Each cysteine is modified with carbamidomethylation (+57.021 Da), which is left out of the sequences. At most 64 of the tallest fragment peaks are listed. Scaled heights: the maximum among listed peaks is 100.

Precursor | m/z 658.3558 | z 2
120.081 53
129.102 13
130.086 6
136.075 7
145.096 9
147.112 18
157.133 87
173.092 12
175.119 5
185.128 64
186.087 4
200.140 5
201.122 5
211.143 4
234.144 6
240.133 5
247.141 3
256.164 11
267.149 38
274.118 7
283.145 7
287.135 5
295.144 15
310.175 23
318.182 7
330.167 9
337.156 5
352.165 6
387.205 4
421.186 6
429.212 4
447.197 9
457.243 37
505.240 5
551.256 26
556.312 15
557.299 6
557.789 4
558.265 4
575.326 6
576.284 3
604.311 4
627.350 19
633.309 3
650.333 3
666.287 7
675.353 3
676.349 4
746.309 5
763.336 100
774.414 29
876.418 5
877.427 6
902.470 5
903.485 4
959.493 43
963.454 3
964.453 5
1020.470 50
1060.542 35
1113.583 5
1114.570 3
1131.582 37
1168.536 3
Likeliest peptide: ALATGQFAVFYK
ID confidence: 0.99
PTMs: none; Error: -0.1 ppm; Explained intensity: 57%; Bond coverage: 10 of 11; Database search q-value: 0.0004; Observed mass: 1314.697 Da
Fragment annotation:
| m/z | ion |
|---|---|
| 120.081 | Imm-F |
| 129.102 | y1-H2O |
| 130.086 | y1-NH3 |
| 136.075 | Imm-Y |
| 145.096 | internal AT-CO |
| 147.112 | y1 |
| 157.133 | a2 |
| 173.092 | internal AT |
| 185.128 | b2 |
| 186.087 | internal GQ |
| 247.141 | internal VF |
| 256.164 | b3 |
| 287.135 | internal TGQ |
| 310.175 | y2 |
| 318.182 | internal FAV |
| 457.243 | y3 |
| 556.312 | y4 |
| 627.350 | y5 |
| 774.414 | y6 |
| 902.470 | y7 |
| 959.493 | y8 |
| 1060.542 | y9 |
| 1131.582 | y10 |

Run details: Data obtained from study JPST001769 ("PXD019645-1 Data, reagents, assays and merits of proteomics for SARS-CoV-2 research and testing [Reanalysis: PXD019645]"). Digested with trypsin. Data acquired on Orbitrap Fusion Lumos.